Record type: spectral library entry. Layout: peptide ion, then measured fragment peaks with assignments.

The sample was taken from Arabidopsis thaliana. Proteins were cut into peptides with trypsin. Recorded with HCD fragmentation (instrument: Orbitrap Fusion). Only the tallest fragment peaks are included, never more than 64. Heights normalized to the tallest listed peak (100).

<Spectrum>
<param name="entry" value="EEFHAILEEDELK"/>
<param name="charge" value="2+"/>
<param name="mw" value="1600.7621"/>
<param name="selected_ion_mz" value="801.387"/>
<mzs>1059.559 988.522 792.386 110.071 875.439 614.259 598.813 260.197 147.113 727.342 129.102 543.220 596.250 525.210 762.353 515.226 1196.610 130.086 497.215 840.429 1213.546 259.093 181.627 1342.566 709.331 285.135 586.264 672.342 209.103 120.081 389.242 371.230 356.172 257.141 231.098 969.469 504.269 241.081 1195.535 633.306 136.076 616.244 822.415 245.076 1050.510 1084.498 243.135 1343.679 1324.567 937.442 374.122 1080.491 487.202 783.365 681.330 356.114 315.770 442.171 322.189 699.342 687.288 102.055 568.246 414.179</mzs>
<intensities>100 65 58 56 54 54 49 45 44 41 36 33 32 32 31 27 25 24 24 24 23 22 22 21 20 19 19 18 17 17 17 16 16 14 14 13 13 13 12 12 11 11 11 10 10 10 10 10 9 9 9 8 7 7 7 7 7 7 7 6 6 6 6 6</intensities>
<assignment>"y9" "y8" "precursor-H2O 2+" "H immonium" "y7" "b5" "y10 2+" "y2" "y1" "b6" "y1-H2O" "b4" "b5-H2O" "b4-H2O" "y6" "a4" "y10" "y1-NH3" "" "b7" "b10" "b2" "" "b11" "b6-H2O" "int FH" "a5" "y11 2+" "int HA" "F immonium" "y3" "y3-H2O" "int FHA" "int FH-CO" "a2" "b8" "y4" "b2-H2O" "b10-H2O" "y5" "" "" "b7-H2O" "int ED" "" "" "int LE" "y11" "b11-H2O" "" "int EED" "b9-H2O" "int LEED" "" "" "" "" "" "int HAI" "" "" "a1" "" "int EFH"</assignment>
</Spectrum>
Confidence in the match: firm, 99%